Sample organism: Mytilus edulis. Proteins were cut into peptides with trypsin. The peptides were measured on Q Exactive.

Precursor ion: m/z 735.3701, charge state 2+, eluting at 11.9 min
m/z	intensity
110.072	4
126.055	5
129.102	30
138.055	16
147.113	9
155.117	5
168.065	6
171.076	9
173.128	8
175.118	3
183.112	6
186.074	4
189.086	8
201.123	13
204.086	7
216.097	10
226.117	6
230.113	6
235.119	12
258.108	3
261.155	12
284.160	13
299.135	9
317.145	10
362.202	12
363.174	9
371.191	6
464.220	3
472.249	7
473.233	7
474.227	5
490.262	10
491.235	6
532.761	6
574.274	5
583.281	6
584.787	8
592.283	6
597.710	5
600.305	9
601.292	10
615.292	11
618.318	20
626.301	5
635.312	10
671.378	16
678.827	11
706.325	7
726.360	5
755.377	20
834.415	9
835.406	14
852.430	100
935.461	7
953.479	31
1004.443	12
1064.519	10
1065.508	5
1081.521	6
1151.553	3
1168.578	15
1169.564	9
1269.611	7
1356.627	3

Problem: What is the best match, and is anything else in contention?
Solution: LSTSQTPHQQTNK, very high, 99%

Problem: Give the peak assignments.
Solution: y(1) at 147.113, y(2) at 261.155, y(3) at 362.202, y(4) at 490.262, y(6) at 755.377, y(8) at 953.479, y(10) at 1168.578, y(10)^2 at 584.787, y(11) at 1269.611, y(11)^2 at 635.312, y(12)^2 at 678.827, b(2) at 201.123, y(1)-H2O at 129.102, y(4)-H2O at 472.249, y(4)-NH3 at 473.233, y(8)-H2O at 935.461, y(9)-NH3 at 1064.519, y(9)-NH3^2 at 532.761, y(10)-NH3 at 1151.553, y(11)-H2O^2 at 626.301, b(2)-H2O at 183.112, b(3)-H2O at 284.160, b(4)-H2O at 371.191, b(8)-H2O at 834.415, a(2) at 173.128, precursor-H2O^2 at 726.360, ST-H2O internal at 171.076, ST internal at 189.086, SQ internal at 216.097, QT internal at 230.113, PH internal at 235.119, TSQ-H2O internal at 299.135, TSQ internal at 317.145, PHQ internal at 363.174, PHQQ internal at 491.235, PHQQT internal at 592.283, PHQQTN internal at 706.325, imm(H) at 110.072

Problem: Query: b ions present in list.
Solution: b2.

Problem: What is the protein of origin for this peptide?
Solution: carnitine O-palmitoyltransferase (MEDL_21585, A0A8S3RGG0), residues 642 to 654 (other genes whose proteins hold it: 1).

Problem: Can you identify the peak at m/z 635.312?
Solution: That's y(11)^2 at m/z 635.312, in other words the last 11 residues (TSQTPHQQTNK), charge 2+.

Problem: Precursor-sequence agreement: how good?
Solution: The error is -0.9 ppm relative to the theoretical m/z of 735.3708.